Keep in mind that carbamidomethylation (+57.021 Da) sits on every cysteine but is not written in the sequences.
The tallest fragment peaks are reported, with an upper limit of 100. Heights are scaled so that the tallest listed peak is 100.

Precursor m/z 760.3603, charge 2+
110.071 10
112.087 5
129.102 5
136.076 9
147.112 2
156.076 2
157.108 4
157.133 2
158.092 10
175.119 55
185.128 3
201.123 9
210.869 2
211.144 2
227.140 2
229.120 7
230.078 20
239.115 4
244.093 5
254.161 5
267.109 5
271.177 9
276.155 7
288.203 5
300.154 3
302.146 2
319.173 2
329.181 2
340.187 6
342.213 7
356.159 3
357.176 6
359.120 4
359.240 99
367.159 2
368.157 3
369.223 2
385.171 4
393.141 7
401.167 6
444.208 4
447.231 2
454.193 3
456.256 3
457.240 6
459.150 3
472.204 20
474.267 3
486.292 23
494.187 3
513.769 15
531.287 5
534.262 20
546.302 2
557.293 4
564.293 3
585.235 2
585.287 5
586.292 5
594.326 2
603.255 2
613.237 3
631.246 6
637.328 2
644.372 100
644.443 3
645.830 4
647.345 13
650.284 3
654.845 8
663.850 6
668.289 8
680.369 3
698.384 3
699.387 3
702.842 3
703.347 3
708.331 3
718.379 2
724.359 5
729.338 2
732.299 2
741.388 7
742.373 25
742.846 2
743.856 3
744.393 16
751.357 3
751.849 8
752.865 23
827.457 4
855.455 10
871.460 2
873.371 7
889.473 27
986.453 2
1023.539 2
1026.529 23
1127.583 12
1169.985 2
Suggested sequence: DNYTHELISQSGR
Estimated confidence: almost certain, 99%
Molecular formula: C63H98N20O24
Mass error: -0.2 ppm
Backbone bonds with an ion: 10 of 12
Measured neutral mass: 1518.706 Da
Residues the ladder does not order: E6-L7, S11-G12
Fragment annotation:
m/z 175.119: y1
m/z 889.473: y8
m/z 1026.529: y9
m/z 534.262: y5
m/z 230.078: b2
m/z 513.769: y9^2+
m/z 647.345: y6
m/z 1127.583: y10
m/z 158.092: y1-17
m/z 110.071: imm(H)
m/z 136.076: imm(Y)
m/z 751.849: prec-17^2+
m/z 393.141: b3
m/z 873.371: b7
m/z 631.246: b5
m/z 112.087: imm(R-17)
m/z 157.108: y1-18
m/z 645.830: y11^2+
m/z 703.347: y12^2+ isotope
m/z 368.157: internal-THE
m/z 564.293: y10^2+
m/z 751.357: prec-18^2+
m/z 494.187: b4
m/z 702.842: y12^2+
m/z 613.237: b5-18
m/z 986.453: b8
m/z 302.146: y3-17
m/z 447.231: y4
m/z 329.181: internal-ISQ
m/z 871.460: y8-18
m/z 319.173: y3
m/z 603.255: a5

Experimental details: Enzyme used for proteolysis: trypsin. Acquisition: HCD on Orbitrap Exploris 480.